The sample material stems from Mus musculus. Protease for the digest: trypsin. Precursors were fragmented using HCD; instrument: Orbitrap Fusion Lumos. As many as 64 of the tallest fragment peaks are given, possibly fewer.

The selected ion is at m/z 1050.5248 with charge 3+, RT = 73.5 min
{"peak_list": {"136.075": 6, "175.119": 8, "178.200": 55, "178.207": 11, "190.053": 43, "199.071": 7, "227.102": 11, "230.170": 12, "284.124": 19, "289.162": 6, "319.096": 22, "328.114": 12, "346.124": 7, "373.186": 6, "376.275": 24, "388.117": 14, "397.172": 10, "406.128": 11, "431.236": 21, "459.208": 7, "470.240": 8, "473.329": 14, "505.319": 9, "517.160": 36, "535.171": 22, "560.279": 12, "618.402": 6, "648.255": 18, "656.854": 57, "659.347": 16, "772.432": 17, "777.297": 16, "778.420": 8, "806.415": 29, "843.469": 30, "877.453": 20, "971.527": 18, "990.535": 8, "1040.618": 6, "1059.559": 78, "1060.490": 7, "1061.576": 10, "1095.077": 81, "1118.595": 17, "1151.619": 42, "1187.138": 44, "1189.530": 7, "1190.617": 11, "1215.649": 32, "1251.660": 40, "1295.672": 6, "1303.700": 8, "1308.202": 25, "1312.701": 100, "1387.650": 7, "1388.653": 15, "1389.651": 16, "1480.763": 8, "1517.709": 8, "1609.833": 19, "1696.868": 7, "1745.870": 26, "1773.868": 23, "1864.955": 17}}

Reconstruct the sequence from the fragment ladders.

In neutral form, the 3+ precursor at m/z 1050.5248 has a mass of 3148.553 Da.

y series, C-terminal residue first, counted from water plus a proton (19.018):
y1 175.119: +156.101 = R
y? 289.162: +114.043 = tentatively N, or G + G
y? 431.236: +142.074 = tentatively A + A
y? 560.279: +129.043 = E
y? 659.347: +99.068 = V
y? 772.432: +113.085 = L/I
y? 843.469: +71.037 = A
y? 971.527: +128.058 = Q
y? 1118.595: +147.068 = F
y? 1215.649: +97.054 = P
y? 1312.701: +97.052 = P
y? 1609.833: +297.132 = a gap (residues unknown)
y? 1696.868: +87.035 = S
y? 1864.955: +168.087 = tentatively A + P, order unknown
Whole peptide (MH+) minus the last y ion: 1284.60 = a gap (residues unknown)

With a proton (1.007) as the starting point, the b ladder from the N-terminus reads:
b1 190.053: +189.046 = M(+15.99) with the terminal +42.01
b2 319.096: +129.043 = E
b3 406.128: +87.032 = S
b4 535.171: +129.043 = E
b5 648.255: +113.084 = L/I
b6 777.297: +129.042 = E

The complement of y 1864.955 lies 508.32 from b 777.297: a gap (residues unknown)

Together the steps give [Acetyl]-M[Oxidation]ESELE(508.32 Da)(168.087 Da)S(297.132 Da)PPFQALVE(142.074 Da)(114.043 Da)R, with each open stretch written as its mass. Each L may be isoleucine.

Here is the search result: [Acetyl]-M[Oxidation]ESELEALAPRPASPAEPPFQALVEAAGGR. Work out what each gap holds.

ALAPR weighs 508.312, for the gap of 508.32.
PA weighs 168.090, for the gap of 168.087.
PAE weighs 297.132, for the gap of 297.132.
AA weighs 142.074, for the gap of 142.074.
GG weighs 114.043, for the gap of 114.043.
Total: 3148.550 Da calculated, 3148.553 Da from the precursor.

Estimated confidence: 0.99
Assignments: 175.119 (y1) | 190.053 (b1) | 227.102 (EP internal) | 289.162 (y3) | 319.096 (b2) | 328.114 (ESE-18 internal) | 346.124 (ESE internal) | 373.186 (PFQ internal) | 388.117 (b3-18) | 406.128 (b3) | 431.236 (y5) | 459.208 (ESEL internal) | 470.240 (PPFQ internal) | 517.160 (b4-18) | 535.171 (b4) | 560.279 (y6) | 648.255 (b5) | 656.854 (y13(2+)) | 659.347 (y7) | 772.432 (y8) | 777.297 (b6) | 843.469 (y9) | 971.527 (y10) | 1059.559 (y21(2+)) | 1095.077 (y22(2+)) | 1118.595 (y11) | 1151.619 (y23(2+)) | 1187.138 (y24(2+)) | 1215.649 (y12) | 1251.660 (y25(2+)) | 1295.672 (y13-17) | 1308.202 (y26(2+)) | 1312.701 (y13) | 1480.763 (y29(2+)) | 1609.833 (y16) | 1696.868 (y17) | 1773.868 (b17-64) | 1864.955 (y19)